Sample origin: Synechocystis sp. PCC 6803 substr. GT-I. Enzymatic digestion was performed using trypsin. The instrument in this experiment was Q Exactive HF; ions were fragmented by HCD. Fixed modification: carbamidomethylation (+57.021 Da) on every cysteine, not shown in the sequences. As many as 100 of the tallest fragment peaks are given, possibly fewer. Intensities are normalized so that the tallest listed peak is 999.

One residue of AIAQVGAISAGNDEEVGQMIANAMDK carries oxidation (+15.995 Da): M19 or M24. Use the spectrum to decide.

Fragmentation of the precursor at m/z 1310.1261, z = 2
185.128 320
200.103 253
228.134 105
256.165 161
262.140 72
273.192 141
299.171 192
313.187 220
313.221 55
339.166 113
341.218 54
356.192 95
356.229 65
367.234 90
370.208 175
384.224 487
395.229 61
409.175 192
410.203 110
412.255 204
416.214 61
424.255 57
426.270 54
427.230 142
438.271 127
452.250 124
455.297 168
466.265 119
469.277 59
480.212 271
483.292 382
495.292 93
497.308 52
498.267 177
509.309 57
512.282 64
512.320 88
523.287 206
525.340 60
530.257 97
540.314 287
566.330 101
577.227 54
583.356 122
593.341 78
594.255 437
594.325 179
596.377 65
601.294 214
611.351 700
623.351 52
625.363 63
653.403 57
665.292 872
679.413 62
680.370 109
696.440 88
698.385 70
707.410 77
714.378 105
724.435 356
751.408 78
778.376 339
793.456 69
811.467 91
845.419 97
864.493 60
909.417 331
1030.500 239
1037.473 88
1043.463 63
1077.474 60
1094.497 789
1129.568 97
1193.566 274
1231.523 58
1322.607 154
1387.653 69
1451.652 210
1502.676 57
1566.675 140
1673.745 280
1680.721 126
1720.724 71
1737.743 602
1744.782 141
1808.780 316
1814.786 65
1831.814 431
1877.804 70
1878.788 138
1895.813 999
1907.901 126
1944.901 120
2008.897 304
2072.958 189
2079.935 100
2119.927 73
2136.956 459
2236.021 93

It is on M24, making the peptide AIAQVGAISAGNDEEVGQMIANAM[+15.9949]DK. On the basis of y5 at 594.255, y6 at 665.292 and y7 at 778.376, the site that fits is M24, not M19.

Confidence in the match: high
What each peak is: 185.13: b2 | 200.10: AQ internal | 228.13: QV internal | 256.17: b3 | 262.14: y2 | 299.17: AQV internal | 313.19: IAQ internal | 341.22: VGAI internal | 356.19: AQVG internal | 356.23: a4 | 370.21: IANA internal | 384.22: b4 | 409.18: y3 | 412.26: IAQV internal | 416.21: y4-CH4SO | 455.30: a5 | 466.27: b5-NH3 | 480.21: y4 | 483.29: b5 | 512.32: a6 | 523.29: b6-NH3 | 530.26: y5-CH4SO | 540.31: b6 | 577.23: y5-NH3 | 583.36: a7 | 593.34: b7-H2O | 594.26: y5 | 594.33: b7-NH3 | 601.29: y6-CH4SO | 611.35: b7 | 665.29: y6 | 696.44: a8 | 707.41: b8-NH3 | 714.38: y7-CH4SO | 724.44: b8 | 778.38: y7 | 793.46: b9-H2O | 811.47: b9 | 845.42: y8-CH4SO | 864.49: b10-H2O | 909.42: y8 | 1030.50: y10-CH4SO | 1037.47: y9 | 1077.47: y10-NH3 | 1094.50: y10 | 1129.57: y11-CH4SO | 1193.57: y11 | 1322.61: y12 | 1387.65: y13-CH4SO | 1451.65: y13 | 1502.68: y14-CH4SO | 1566.68: y14 | 1673.75: y16-CH4SO | 1680.72: y15 | 1720.72: y16-NH3 | 1737.74: y16 | 1744.78: y17-CH4SO | 1808.78: y17 | 1831.81: y18-CH4SO | 1877.80: y18-H2O | 1878.79: y18-NH3 | 1895.81: y18 | 1944.90: y19-CH4SO | 2008.90: y19 | 2072.96: y21-CH4SO | 2079.94: y20 | 2119.93: y21-NH3 | 2136.96: y21 | 2236.02: y22